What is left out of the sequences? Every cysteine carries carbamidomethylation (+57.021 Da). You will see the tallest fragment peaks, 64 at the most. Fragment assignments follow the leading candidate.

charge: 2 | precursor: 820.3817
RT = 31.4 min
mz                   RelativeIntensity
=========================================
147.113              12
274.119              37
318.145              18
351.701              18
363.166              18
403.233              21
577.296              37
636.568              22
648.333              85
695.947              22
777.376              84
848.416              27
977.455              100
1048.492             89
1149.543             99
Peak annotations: 147.113 -> y(1), 274.119 -> b(3)-H2O, 363.166 -> b(4), 403.233 -> y(5), 577.296 -> y(7), 648.333 -> y(8), 777.376 -> y(9), 848.416 -> y(10), 977.455 -> y(11), 1048.492 -> y(12), 1149.543 -> y(13)
Possible identities:
  FSGAQTAEAEASSGGAAK | 0.99
Monoisotopic mass: 1638.7485 Da
Intensity explained: 88%
Cleavages seen: 10 of 17
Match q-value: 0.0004
Protein: Myosin-2 (Myh2, G3UW82)
Protein's organism: Mus musculus
Observed mass: 1638.749 Da
Specificity: one end was not made by the enzyme

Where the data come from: This one is from Mus musculus. Recorded for this sample: material: soleus muscle fiber sarcoplasm, laser-microdissected; extract: tryptic digest. enzyme=trypsin. MS instrument: Q Exactive.